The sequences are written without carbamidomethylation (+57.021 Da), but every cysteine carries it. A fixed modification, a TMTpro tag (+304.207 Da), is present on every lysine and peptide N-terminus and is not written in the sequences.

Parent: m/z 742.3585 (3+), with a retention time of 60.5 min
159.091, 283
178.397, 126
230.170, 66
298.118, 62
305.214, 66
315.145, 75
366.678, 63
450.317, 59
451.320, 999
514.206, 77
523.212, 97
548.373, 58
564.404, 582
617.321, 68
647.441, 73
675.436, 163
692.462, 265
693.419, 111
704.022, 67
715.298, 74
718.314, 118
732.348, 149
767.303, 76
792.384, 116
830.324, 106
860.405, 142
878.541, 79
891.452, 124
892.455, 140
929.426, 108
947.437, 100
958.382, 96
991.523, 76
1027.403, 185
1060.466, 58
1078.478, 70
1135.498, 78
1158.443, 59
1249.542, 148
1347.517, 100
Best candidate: S(ph)NEDQSMGNWQIK 99%
Elemental formula: C79[13C]14H148N21[15N]4O33PS
Monoisotopic mass: 2224.0481 Da
Species: Homo sapiens
Neutral mass: 2224.054 Da
Order taken from the database: S1-E3, S6-N9
Fragment matches:
- 451.320: y1
- 564.404: y2
- 692.462: y3
- 878.541: y4
- 715.298: b3
- 830.324: b4
- 958.382: b5
- 1347.517: b9
- 675.436: y3-NH3
- 617.321: b3-H3PO4
- 732.348: b4-H3PO4
- 860.405: b5-H3PO4
- 947.437: b6-H3PO4
- 1027.403: b6-H2O
- 1078.478: b7-H3PO4
- 1158.443: b7-H2O
- 1135.498: b8-H3PO4
- 1249.542: b9-H3PO4
- 315.145: internal WQ
- 159.091: immonium W
- 305.214: cleaved tag

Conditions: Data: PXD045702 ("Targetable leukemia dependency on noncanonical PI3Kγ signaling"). Material from Homo sapiens was analysed. The study examines the dependency of acute leukemia cells on noncanonical PI3Kγ signaling, including PAK1 as a substrate, and the effects of the PI3Kγ inhibitor eganelisib. These runs are two injections of one TMTpro-18plex multiplexed phosphopeptide-enriched sample, so the conditions are mixed within each run. Sample conditions: extract: phosphopeptide enrichment (Fe-NTA). Proteolytic enzyme: trypsin. Instrument: Orbitrap Fusion Lumos; fragmentation: HCD.